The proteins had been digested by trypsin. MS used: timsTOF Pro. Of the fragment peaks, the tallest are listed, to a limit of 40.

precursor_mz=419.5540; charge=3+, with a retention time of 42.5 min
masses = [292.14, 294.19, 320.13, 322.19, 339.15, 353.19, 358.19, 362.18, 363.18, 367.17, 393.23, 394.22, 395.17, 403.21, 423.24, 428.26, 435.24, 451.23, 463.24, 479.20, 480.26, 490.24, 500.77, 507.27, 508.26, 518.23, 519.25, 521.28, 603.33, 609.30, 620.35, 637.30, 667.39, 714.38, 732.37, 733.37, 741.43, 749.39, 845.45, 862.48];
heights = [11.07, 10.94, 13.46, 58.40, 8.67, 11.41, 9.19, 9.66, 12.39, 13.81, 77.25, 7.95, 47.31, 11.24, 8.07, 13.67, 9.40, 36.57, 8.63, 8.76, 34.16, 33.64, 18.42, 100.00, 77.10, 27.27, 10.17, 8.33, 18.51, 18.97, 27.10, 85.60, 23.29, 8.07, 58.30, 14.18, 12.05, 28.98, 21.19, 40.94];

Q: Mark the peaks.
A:
322.19  y2 +FR
393.23  y3 +A
507.27  y4 +N
620.35  y5 +L
749.39  y6 +E
862.48  y7 +L
395.17  b4
637.30  b6 +LE
603.33  y5-NH3
845.45  y7-NH3
423.24  y7-NH3^2
490.24  b5-H2O
732.37  b7-H2O
609.30  a6
451.23  EAHL internal

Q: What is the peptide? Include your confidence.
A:
1. GEAHLELNAFR [almost certain, 99%]

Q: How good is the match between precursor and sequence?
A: The expected m/z is 419.5509, making the error +7.3 ppm.